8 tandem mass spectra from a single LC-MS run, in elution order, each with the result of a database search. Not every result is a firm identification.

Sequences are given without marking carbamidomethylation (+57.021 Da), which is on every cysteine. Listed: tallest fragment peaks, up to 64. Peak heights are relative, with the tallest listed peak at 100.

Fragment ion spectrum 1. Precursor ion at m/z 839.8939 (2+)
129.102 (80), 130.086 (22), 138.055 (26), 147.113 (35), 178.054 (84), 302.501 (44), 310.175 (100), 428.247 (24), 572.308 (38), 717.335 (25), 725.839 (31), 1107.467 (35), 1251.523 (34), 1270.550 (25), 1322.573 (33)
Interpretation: LDKACEPGVDYVYK + a sodium ion in place of a proton (+21.982 Da) (site open)
Assignment confidence: fairly confident, 90%
Peak identities: 129.102 = y1-H2O; 130.086 = y1-NH3; 147.113 = y1; 310.175 = y2; 428.247 = b4; 572.308 = y4; 717.335 = b6; 725.839 = y12++; 1107.467 = b10; 1251.523 = y10; 1270.550 = b11; 1322.573 = y11

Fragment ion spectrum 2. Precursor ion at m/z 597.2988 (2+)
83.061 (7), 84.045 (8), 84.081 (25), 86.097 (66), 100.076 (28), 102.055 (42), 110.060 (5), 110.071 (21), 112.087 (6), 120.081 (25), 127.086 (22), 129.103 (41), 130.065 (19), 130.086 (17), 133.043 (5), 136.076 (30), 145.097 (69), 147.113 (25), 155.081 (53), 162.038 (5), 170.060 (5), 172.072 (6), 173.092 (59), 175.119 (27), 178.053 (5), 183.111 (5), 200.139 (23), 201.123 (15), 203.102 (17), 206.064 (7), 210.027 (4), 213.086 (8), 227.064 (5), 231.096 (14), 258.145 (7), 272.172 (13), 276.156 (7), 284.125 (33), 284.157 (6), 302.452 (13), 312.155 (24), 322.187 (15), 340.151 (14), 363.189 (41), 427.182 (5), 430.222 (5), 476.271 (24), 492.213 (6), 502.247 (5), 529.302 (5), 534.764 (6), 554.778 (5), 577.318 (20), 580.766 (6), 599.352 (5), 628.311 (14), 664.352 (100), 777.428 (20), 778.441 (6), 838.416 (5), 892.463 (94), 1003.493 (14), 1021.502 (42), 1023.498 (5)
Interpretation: TAIEDSIQ[Deamidated]TSK
Assignment confidence: tentative, 45%
Lower-ranked matches: TAEIDSIQ[Deamidated]TSK (doubtful, 10%); something unlisted (tentative, 45%)
Peak identities, taking the likeliest candidate: 84.045 = imm E-H2O; 84.081 = imm K-NH3; 86.097 = imm L/I; 102.055 = imm E; 129.103 = y1-H2O; 130.086 = y1-NH3; 145.097 = a2; 147.113 = y1; 155.081 = b2-H2O; 173.092 = b2; 502.247 = y9-H2O++; 577.318 = y5; 664.352 = y6; 1003.493 = y9-H2O; 1021.502 = y9

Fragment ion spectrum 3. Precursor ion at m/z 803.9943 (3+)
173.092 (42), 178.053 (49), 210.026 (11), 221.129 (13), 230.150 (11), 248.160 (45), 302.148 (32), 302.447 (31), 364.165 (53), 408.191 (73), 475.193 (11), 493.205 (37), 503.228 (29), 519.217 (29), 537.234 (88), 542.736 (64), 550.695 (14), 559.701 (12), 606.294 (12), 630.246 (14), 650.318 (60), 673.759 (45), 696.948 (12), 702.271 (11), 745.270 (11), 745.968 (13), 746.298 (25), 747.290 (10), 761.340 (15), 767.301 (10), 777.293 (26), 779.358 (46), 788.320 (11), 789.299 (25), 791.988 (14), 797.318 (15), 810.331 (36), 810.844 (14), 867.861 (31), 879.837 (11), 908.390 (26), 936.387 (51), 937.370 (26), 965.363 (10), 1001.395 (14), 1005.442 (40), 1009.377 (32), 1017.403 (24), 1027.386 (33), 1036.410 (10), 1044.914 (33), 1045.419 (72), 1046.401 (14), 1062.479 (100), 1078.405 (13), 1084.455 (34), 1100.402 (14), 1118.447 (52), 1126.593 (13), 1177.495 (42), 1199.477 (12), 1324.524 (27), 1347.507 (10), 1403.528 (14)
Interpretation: ATFGCHDGYSLDGPEEIECTK plus an aluminium ion in place of three protons (+23.958 Da), site not determined
Assignment confidence: fairly confident, 90%
Peak identities: 173.092 = b2; 230.150 = y2-H2O; 248.160 = y2; 302.148 = b3-H2O; 408.191 = y3; 503.228 = y8++; 519.217 = y4-H2O; 537.234 = y4; 650.318 = y5; 761.340 = y6-H2O; 779.358 = y6; 789.299 = b7; 908.390 = y7; 937.370 = b17++; 1005.442 = y8; 1009.377 = b9; 1017.403 = y17++; 1062.479 = y9; 1078.405 = b10-H2O

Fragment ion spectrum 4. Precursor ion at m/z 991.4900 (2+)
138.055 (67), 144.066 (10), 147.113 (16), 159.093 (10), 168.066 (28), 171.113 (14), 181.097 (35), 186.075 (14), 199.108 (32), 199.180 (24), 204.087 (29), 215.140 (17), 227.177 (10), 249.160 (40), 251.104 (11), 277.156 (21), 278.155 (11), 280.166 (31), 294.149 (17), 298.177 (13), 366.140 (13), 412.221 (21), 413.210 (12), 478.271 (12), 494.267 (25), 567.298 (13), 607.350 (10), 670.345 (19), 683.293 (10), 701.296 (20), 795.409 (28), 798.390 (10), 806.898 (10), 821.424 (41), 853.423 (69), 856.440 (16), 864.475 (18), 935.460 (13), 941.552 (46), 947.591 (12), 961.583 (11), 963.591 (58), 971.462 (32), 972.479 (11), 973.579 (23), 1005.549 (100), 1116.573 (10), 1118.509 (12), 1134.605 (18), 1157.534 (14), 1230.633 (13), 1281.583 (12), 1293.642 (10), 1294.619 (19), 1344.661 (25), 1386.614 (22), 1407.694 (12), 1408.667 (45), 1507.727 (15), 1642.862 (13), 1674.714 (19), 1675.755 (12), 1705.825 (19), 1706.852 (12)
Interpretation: IYPTVNCQ[Deamidated]PLGMISLM[Oxidation]K
Assignment confidence: fairly confident, 85%
Lower-ranked matches: IYPTVN[Deamidated]CQPLGMISLM[Oxidation]K (doubtful, 10%)
Chemical formula: C87H144N20O26S3; Theoretical neutral mass: 1980.9723 Da
Peak identities, taking the likeliest candidate: 147.113 = y1; 249.160 = a2; 277.156 = b2; 280.166 = PTV-H2O internal; 294.149 = y2; 298.177 = PTV internal; 412.221 = PTVN internal; 494.267 = y4; 607.350 = y5; 670.345 = b6-H2O; 701.296 = PTVNCQ[Deamidated] internal; 795.409 = y7; 821.424 = y15-CH4SO++; 853.423 = y15++; 941.552 = y9-CH4SO; 1005.549 = y9; 1116.573 = y10-H2O; 1134.605 = y10; 1294.619 = y11; 1344.661 = y12-CH4SO; 1408.667 = y12; 1507.727 = y13; 1705.825 = y15

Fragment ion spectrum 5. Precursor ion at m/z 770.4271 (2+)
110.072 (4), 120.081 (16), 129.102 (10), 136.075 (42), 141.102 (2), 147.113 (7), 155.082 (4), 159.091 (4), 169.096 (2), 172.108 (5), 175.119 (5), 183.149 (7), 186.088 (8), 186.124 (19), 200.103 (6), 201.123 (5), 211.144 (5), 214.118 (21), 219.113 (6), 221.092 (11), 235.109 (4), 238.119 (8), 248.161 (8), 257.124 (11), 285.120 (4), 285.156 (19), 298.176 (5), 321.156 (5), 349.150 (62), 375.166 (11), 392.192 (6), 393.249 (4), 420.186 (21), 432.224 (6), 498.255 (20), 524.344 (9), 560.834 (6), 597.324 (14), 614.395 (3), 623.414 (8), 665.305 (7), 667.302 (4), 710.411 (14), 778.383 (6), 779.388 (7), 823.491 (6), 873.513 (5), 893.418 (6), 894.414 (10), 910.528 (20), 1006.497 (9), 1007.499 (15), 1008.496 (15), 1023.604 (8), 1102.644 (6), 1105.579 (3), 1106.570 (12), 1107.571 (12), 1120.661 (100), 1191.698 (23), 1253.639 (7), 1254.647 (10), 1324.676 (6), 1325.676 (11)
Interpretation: YGQAPLSLLVSYTK
Assignment confidence: confident, 99%
Chemical formula: C72H114N16O21; Theoretical neutral mass: 1538.8344 Da
Peak identities: 129.102 = y1-H2O; 136.075 = imm Y; 141.102 = AP-CO internal; 147.113 = y1; 169.096 = AP internal; 172.108 = QA-CO internal; 183.149 = PL-CO internal; 186.088 = GQ internal; 200.103 = QA internal; 201.123 = LS internal; 211.144 = PL internal; 221.092 = b2; 248.161 = y2; 257.124 = GQA internal; 298.176 = PLS internal; 321.156 = a3; 349.150 = b3; 392.192 = a4; 420.186 = b4; 498.255 = y4; 524.344 = PLSLL internal; 560.834 = y10++; 597.324 = y5; 623.414 = PLSLLV internal; 710.411 = y6; 823.491 = y7; 910.528 = y8; 1023.604 = y9; 1102.644 = y10-H2O; 1120.661 = y10; 1191.698 = y11

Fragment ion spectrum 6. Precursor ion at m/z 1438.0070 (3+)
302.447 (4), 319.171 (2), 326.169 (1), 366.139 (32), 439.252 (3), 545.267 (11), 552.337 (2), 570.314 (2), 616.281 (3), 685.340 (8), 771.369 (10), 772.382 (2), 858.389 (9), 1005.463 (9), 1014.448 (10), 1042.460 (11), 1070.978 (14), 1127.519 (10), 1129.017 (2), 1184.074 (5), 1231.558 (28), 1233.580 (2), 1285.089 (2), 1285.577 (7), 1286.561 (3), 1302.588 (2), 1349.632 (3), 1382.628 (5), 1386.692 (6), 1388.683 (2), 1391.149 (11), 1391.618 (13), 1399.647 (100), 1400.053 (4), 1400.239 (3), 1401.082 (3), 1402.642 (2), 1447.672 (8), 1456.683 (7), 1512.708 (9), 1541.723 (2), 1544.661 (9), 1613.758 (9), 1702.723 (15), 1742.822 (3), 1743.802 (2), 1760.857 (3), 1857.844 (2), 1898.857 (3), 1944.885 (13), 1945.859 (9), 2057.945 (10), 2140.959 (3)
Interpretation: YRLHDN[Deamidated]QNGWSGDSAPVELILSDETLPAPEFSPEPESGR via the M+1 peak
Assignment confidence: leaning, 70%
Lower-ranked matches: YRLHDNQ[Deamidated]NGWSGDSAPVELILSDETLPAPEFSPEPESGR via the M+1 peak (doubtful, 20%)
Peak identities, taking the likeliest candidate: 319.171 = y3; 326.169 = PVE internal; 439.252 = PVEL internal; 545.267 = y5; 552.337 = PVELI internal; 570.314 = b4; 616.281 = y11++; 685.340 = b5; 771.369 = y7; 858.389 = y8; 1005.463 = y9; 1014.448 = b18++; 1042.460 = b8; 1070.978 = b19++; 1127.519 = b20++; 1184.074 = b21++; 1231.558 = y11; 1285.089 = b23++; 1285.577 = b10; 1302.588 = y12; 1349.632 = b24++; 1382.628 = y13-NH3; 1391.149 = b25-H2O++; 1391.618 = b25-NH3++; 1399.647 = y13; 1447.672 = b26-H2O++; 1456.683 = b26++; 1512.708 = y14; 1544.661 = b13; 1613.758 = y15; 1702.723 = b15; 1742.822 = y16; 1857.844 = y17; 1898.857 = b17; 1944.885 = y18; 2057.945 = y19; 2140.959 = b19

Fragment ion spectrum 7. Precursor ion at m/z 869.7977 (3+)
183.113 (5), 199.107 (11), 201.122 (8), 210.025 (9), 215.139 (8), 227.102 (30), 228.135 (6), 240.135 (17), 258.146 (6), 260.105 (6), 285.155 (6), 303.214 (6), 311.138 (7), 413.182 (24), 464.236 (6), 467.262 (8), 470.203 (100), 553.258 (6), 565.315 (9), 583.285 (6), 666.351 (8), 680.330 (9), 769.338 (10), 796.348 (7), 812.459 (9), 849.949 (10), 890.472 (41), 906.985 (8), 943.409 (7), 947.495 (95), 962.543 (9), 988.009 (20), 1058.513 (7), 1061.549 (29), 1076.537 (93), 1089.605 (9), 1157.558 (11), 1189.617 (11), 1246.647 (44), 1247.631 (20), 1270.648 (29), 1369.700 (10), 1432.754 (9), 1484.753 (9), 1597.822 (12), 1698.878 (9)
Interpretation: GGLGSLFYLTLDVLETDCHVLRK via the M+1 peak
Assignment confidence: confident, 99%
Chemical formula: C117H188N30O35S; Theoretical neutral mass: 2605.3574 Da
Peak identities: 228.135 = b3; 240.135 = LGS-H2O internal; 258.146 = LGS internal; 285.155 = b4; 303.214 = y2; 464.236 = y7++; 467.262 = b6-H2O; 812.459 = y6; 849.949 = y14++; 890.472 = b9-H2O; 988.009 = y16++; 1061.549 = y17++; 1157.558 = y9; 1246.647 = y21++; 1270.648 = y10; 1369.700 = y11; 1484.753 = y12; 1597.822 = y13; 1698.878 = y14

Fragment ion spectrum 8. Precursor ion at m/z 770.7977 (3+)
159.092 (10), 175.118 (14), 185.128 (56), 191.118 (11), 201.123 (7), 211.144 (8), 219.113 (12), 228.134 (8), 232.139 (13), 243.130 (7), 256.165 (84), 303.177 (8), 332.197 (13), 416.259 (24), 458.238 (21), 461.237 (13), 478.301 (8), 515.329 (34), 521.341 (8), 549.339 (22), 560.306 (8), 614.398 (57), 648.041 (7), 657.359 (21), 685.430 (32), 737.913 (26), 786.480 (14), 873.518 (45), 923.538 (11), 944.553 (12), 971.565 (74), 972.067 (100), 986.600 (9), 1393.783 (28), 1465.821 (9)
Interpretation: ALALPPLGLAPLLNLWAKPQ[Deamidated]GR
Assignment confidence: fairly confident, 90%
Chemical formula: C110H180N28O26; Theoretical neutral mass: 2309.3624 Da
Peak identities: 159.092 = imm W; 175.118 = y1; 185.128 = b2; 232.139 = y2; 256.165 = b3; 458.238 = y4; 478.301 = PPLGL internal; 549.339 = PPLGLA internal; 657.359 = y6; 971.565 = y18++; 972.067 = y18++ 13C; 1393.783 = y12

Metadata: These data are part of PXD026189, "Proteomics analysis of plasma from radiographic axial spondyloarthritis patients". The analysed material came from Homo sapiens. Plasma depleted of six abundant proteins (Hu6 affinity cartridge), short SDS-PAGE migration, single band excised, trypsin digestion, label-free LC-MS/MS on Q Exactive HF. Conditions of this sample: material: depleted plasma; treatment: adalimumab; clinical group: axial spondyloarthritis, responder. The proteins were cleaved with trypsin. Instrument of acquisition: Q Exactive HF.